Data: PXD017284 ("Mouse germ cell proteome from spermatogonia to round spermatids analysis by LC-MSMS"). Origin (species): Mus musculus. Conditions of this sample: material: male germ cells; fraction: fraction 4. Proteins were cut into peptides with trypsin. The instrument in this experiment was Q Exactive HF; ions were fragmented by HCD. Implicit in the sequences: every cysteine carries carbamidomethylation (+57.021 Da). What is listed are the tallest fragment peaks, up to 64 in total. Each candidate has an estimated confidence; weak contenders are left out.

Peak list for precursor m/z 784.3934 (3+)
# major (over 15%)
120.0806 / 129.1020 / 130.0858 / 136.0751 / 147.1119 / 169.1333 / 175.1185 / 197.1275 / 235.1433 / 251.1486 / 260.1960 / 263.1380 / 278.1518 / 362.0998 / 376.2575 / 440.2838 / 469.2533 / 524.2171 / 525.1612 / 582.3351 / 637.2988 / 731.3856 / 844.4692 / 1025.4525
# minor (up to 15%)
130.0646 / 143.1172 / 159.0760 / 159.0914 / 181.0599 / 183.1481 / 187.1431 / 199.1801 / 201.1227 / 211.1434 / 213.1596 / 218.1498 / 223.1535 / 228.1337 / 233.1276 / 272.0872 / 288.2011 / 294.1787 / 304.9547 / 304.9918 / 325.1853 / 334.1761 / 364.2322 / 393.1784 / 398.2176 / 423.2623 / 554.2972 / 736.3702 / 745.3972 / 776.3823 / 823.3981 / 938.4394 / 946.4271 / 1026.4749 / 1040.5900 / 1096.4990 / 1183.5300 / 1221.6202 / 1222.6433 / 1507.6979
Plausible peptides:
1) VYAFLHIPVQSASDSVLMDMK | 0.99
Mods: none | Elemental formula: C106H167N25O31S2 | Calculated monoisotopic mass: 2350.1701 Da | Mass error: -5.0 ppm | Matched intensity: 70% | Organism: Mus musculus | Observed mass: 2350.158 Da | Stretches of unproven order: V1-Y2, F4-H6, P8-V9
Ions assigned: 120.0806 immonium F; 129.1020 y1-H2O; 130.0858 y1-NH3; 136.0751 immonium Y; 147.1119 y1; 159.0760 internal-SA; 169.1333 internal-PV-CO; 183.1481 internal-IP-CO; 197.1275 internal-PV; 211.1434 internal-IP; 213.1596 internal-VL; 223.1535 internal-LH-CO; 228.1337 internal-VQ; 235.1433 a2; 251.1486 internal-LH; 263.1380 b2; 278.1518 y2; 325.1853 internal-PVQ; 334.1761 b3; 364.2322 internal-LHI; 393.1784 y3; 398.2176 internal-FLH; 469.2533 internal-AFLH; 524.2171 y4; 637.2988 y5; 731.3856 b6; 736.3702 y6; 823.3981 y7; 844.4692 b7; 938.4394 y8; 1025.4525 y9; 1040.5900 b9; 1096.4990 y10; 1183.5300 y11; 1507.6979 y14